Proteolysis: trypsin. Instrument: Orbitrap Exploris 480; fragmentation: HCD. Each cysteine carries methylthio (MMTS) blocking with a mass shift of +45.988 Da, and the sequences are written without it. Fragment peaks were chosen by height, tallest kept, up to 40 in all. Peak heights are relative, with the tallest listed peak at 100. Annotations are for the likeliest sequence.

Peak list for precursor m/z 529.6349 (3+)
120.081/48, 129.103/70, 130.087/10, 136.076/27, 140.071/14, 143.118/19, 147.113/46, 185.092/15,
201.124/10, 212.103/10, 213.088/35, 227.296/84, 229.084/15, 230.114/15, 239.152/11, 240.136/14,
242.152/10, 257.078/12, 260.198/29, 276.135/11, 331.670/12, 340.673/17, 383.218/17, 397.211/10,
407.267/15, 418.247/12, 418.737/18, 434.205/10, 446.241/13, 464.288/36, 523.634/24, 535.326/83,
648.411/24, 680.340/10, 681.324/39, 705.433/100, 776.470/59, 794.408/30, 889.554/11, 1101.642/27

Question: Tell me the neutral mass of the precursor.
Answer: 1585.883 Da. Working: subtract the proton mass 1.00728 from the m/z, then multiply by 3.

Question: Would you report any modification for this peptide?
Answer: None to report.

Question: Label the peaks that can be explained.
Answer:
ion	m/z
y1	147.113
y2	260.198
y3	407.267
y4	464.288
y5	535.326
y6	648.411
y7	705.433
y8	776.470
y9	889.554
y11	1101.642
b2	230.114
y1-H2O	129.103
y1-NH3	130.087
b2-H2O	212.103
b2-NH3	213.088
b6-H2O	680.340
b6-NH3	681.324
b6-H2O^2+	340.673
b7-NH3	794.408
b7-H2O^2+	397.211
parent-H2O^3+	523.634
internal LAG	242.152
internal AGF	276.135
imm F	120.081

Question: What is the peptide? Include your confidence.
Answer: QTQKPDLAGLAGFLK
Confidence: high